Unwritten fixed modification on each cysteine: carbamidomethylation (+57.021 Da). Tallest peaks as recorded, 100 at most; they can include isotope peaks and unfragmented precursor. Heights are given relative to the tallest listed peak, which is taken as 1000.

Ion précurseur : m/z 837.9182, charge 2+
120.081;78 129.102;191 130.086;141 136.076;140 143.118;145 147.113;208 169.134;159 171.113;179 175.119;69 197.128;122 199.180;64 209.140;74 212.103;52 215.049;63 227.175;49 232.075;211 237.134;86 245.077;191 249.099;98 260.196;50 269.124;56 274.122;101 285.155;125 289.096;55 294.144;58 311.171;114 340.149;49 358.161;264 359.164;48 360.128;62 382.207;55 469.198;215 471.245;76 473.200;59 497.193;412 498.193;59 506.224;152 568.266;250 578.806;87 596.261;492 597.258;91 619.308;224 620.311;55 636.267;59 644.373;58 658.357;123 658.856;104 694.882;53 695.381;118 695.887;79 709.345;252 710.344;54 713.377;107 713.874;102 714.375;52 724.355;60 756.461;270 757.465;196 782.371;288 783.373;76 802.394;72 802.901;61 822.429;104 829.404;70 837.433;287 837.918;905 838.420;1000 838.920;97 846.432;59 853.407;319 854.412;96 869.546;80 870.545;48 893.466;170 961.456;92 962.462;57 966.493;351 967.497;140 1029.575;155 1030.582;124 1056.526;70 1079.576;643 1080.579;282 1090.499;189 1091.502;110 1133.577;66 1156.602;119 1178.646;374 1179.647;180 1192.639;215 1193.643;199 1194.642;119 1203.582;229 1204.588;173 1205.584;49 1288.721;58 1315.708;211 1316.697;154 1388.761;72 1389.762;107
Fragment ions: y1 = 147.113; y4 = 506.224; y5 = 619.308; y6 = 782.371; y7 = 853.407; y8 = 966.493; y9 = 1079.576; y10 = 1178.646; y11 = 1315.708; y11^2 = 658.357; y13^2 = 802.394; b2 = 232.075; b4 = 497.193; b5 = 596.261; b6 = 709.345; b7 = 822.429; b8 = 893.466; b9 = 1056.526; y1-H2O = 129.102; y1-NH3 = 130.086; y12-H2O^2 = 713.377; a4 = 469.198; a5 = 568.266; prec-NH3^2 = 829.404; prec^2 = 837.918; int. IL-CO = 199.180; int. HV-CO = 209.140; int. IL = 227.175; int. HV = 237.134; int. CQ = 289.096; int. LN(-17.03)FD = 473.200; immonium F = 120.081; immonium Y = 136.076; b4 isotope = 498.193; b5 isotope = 597.258; y5 isotope = 620.311; y11^2 isotope = 658.856; b6 isotope = 710.344; y12-H2O^2 isotope = 713.874; y12-H2O^2 2nd isotope = 714.375; y6 isotope = 783.373; y13^2 isotope = 802.901; prec^2 isotope = 838.420; prec^2 2nd isotope = 838.920; y7 isotope = 854.412; y8 isotope = 967.497; y9 isotope = 1080.579; y10 isotope = 1179.647
Suggested sequence: ACQHVILAYLN(-17.03)FDK
Match confidence: 0.70

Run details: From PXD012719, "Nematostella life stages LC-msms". The sample originates from Nematostella vectensis. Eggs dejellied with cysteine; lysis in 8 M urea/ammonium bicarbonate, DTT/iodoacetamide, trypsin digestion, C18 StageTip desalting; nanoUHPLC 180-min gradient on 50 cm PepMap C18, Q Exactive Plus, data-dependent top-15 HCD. Proteolysis: trypsin. Precursor fragmentation: HCD.